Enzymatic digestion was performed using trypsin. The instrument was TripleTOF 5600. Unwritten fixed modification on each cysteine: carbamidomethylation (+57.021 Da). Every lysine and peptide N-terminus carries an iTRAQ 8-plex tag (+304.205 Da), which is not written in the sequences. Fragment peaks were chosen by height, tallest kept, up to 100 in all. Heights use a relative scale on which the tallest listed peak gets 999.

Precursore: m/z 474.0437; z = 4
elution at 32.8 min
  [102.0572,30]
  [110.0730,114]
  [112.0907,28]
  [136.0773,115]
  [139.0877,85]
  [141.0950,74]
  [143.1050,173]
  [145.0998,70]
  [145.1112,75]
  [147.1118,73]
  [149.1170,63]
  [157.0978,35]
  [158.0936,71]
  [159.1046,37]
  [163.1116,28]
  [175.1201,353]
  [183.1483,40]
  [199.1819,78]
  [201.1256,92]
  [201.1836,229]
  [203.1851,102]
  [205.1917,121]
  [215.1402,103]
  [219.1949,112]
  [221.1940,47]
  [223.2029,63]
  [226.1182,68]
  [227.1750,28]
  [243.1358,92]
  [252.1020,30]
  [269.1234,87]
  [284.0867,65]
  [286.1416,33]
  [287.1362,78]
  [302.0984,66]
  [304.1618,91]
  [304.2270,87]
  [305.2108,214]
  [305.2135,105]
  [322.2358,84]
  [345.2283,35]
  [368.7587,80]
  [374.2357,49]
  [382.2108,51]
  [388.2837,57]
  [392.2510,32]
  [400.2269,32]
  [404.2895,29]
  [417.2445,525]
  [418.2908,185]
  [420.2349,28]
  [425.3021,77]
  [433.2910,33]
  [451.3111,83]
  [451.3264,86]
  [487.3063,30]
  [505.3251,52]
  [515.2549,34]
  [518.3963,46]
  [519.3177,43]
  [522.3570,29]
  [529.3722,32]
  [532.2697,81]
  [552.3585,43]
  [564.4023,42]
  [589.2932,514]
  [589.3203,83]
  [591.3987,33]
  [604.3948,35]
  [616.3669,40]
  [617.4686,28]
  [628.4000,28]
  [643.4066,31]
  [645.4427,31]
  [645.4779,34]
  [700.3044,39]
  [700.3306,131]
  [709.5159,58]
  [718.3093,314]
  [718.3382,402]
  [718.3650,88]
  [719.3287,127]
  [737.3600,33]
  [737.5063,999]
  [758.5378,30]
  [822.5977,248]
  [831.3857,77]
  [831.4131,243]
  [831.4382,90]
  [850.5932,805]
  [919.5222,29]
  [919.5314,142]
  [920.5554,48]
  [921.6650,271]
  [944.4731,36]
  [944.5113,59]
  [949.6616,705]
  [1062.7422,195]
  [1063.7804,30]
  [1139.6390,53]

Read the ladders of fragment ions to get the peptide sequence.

The 4+ precursor ion, m/z 474.0437, has neutral mass 1892.146 Da.

Starting from water plus a proton (19.018), the y series reads from the C-terminus:
y1 175.1201: +156.1023 = R
y2 304.1618: +129.0417 = E
y3 417.2445: +113.0827 = L/I
y4 532.2697: +115.0252 = D
y5 589.2932: +57.0235 = G
y6 718.3382: +129.0450 = E
y7 831.4131: +113.0749 = L/I
y8 944.5113: +113.0982 = L/I
Whole peptide (MH+) minus the last y ion: 948.64 = a stretch that the mass alone does not identify

The b ions, taken from the N-terminus, build up from a proton (1.007):
b1 737.5063: +736.4990 = K(+304.21) with the terminal +304.21
b2 850.5932: +113.0869 = L/I
b3 949.6616: +99.0684 = V
b4 1062.7422: +113.0806 = L/I

It matches KLVIIEGDLER, which is 1892.156 Da by calculation. These steps cannot tell L from I.

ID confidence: high
Explained peaks: {"y1-17": 158.0936, "y1": 175.1201, "internal-II-28": 199.1819, "internal-II": 227.1750, "internal-EGD-18": 284.0867, "y5-18^2+": 286.1416, "y2-17": 287.1362, "internal-EGD": 302.0984, "y2": 304.1618, "intact tag": 305.2108, "y3-17": 400.2269, "y3": 417.2445, "y4-17": 515.2549, "y4": 532.2697, "y5": 589.2932, "y6-18": 700.3306, "a1": 709.5159, "y6": 718.3382, "b1": 737.5063, "a2": 822.5977, "y7": 831.4131, "b2": 850.5932, "a3": 921.6650, "y8": 944.5113, "b3": 949.6616, "b4": 1062.7422, "y10-17": 1139.6390}